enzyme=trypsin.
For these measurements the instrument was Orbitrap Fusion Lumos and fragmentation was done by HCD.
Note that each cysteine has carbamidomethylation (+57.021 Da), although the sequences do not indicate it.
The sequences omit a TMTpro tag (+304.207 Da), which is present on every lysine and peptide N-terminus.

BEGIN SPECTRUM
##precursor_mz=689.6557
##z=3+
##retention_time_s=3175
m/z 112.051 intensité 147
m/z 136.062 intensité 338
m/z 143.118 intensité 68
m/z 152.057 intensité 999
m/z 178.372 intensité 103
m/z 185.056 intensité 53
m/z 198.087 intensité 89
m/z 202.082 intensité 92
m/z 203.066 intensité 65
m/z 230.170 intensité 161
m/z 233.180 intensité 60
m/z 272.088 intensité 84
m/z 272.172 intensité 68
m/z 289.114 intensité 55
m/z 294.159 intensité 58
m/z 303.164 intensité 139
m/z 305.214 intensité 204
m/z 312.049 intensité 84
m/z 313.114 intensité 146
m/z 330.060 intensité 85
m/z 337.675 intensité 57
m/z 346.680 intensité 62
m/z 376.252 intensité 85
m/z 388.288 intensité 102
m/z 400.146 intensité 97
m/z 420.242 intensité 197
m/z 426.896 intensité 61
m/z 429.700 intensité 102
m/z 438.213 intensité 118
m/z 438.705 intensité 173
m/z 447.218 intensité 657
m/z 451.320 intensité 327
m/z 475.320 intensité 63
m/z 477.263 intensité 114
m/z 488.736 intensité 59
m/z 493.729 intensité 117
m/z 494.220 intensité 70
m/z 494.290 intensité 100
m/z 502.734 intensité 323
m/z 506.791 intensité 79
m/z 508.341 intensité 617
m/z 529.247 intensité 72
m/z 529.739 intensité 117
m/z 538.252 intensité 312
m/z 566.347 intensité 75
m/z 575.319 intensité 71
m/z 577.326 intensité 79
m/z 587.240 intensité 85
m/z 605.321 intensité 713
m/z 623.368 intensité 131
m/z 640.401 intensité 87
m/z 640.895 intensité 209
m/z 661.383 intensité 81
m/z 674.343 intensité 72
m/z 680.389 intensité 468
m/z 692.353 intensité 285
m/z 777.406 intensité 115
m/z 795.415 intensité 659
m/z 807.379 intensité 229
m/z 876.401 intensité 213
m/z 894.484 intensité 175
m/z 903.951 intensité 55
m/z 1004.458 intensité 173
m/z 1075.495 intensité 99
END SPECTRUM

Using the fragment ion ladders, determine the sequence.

The uncharged mass of the precursor at m/z 689.6557 (3+) is 2065.945 Da.

With water plus a proton (19.018) as the starting point, the y ladder from the C-terminus reads:
y1 451.320: +432.302 = K(+304.21)
y2 508.341: +57.021 = G
y3 623.368: +115.027 = D
y4 680.389: +57.021 = G
y5 795.415: +115.026 = D
y6 894.484: +99.069 = V
Subtracting the last y ion from MH+: 1172.47 = a gap (residues unknown)

b series, read from the N-terminus, beginning at a proton (1.007):
b1 420.242: +419.235 = D with the terminal +304.21
b2 477.263: +57.021 = G
b3 605.321: +128.058 = Q
b4 692.353: +87.032 = S
b5 807.379: +115.026 = D

The complement of y 894.484 lies 366.10 from b 807.379: a gap (residues unknown)

Sequence with mass gaps: DGQSD<gap 366.10>VDGDGK.

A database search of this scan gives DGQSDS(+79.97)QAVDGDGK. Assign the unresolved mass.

S(+79.97)QA accounts for the 366.10 gap (calc. 366.094).
The whole peptide comes to 2065.945 Da, against 2065.945 measured.

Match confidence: firm
Peak identities: 451.320: y1; 508.341: y2; 623.368: y3; 680.389: y4; 795.415: y5; 894.484: y6; 420.242: b1; 477.263: b2; 605.321: b3; 692.353: b4; 807.379: b5; 777.406: y5-H2O; 674.343: b4-H2O; 876.401: b6-H3PO4; 1004.458: b7-H3PO4; 1075.495: b8-H3PO4; 577.326: a3; 185.056: int SD-H2O; 203.066: int SD; 305.214: intact tag